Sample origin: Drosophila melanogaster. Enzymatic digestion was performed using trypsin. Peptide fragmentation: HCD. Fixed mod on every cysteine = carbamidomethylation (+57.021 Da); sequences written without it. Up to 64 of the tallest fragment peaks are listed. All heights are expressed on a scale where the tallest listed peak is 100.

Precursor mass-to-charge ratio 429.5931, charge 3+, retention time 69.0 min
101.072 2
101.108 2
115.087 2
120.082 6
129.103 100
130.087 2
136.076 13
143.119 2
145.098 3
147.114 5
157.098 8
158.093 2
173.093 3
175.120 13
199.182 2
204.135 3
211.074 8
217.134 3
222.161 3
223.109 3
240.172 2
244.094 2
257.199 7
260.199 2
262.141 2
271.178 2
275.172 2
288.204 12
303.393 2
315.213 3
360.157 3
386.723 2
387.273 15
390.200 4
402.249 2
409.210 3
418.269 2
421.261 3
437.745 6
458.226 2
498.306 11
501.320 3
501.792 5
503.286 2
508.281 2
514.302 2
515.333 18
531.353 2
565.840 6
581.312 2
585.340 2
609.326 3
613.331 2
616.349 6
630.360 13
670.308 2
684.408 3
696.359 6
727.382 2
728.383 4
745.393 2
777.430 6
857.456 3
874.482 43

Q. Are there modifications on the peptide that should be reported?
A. None to report.

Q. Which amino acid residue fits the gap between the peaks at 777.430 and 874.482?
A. The separation is 97.052, consistent with proline (P) at residue mass 97.053.

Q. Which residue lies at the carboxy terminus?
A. Arginine [R].

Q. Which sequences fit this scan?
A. GVKKPFDQVIR
Reliability: almost certain, 99%

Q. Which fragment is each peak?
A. immonium Q at 101.072, immonium K at 101.108, immonium F at 120.082, a2 at 129.103, b2 at 157.098, y1-NH3 at 158.093, y1 at 175.120, internal DQ at 244.094, a3 at 257.199, y2-NH3 at 271.178, y2 at 288.204, internal PFD at 360.157, b7^2+ at 386.723, y3 at 387.273, y7^2+ at 437.745, y4-NH3 at 498.306, internal KKPF at 501.320, y8^2+ at 501.792, y4 at 515.333, y9^2+ at 565.840, y5-NH3 at 613.331, y5 at 630.360, y6 at 777.430, y7-NH3 at 857.456, y7 at 874.482

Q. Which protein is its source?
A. alanine transaminase (Alat, Q9VYD9), residues 135 to 145.

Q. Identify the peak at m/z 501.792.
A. The peak at m/z 501.792 is y8^2+: the last 8 residues (KPFDQVIR), charge 2+.

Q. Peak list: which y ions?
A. y1, y2, y3, y4, y5, y6, y7, y8 and y9.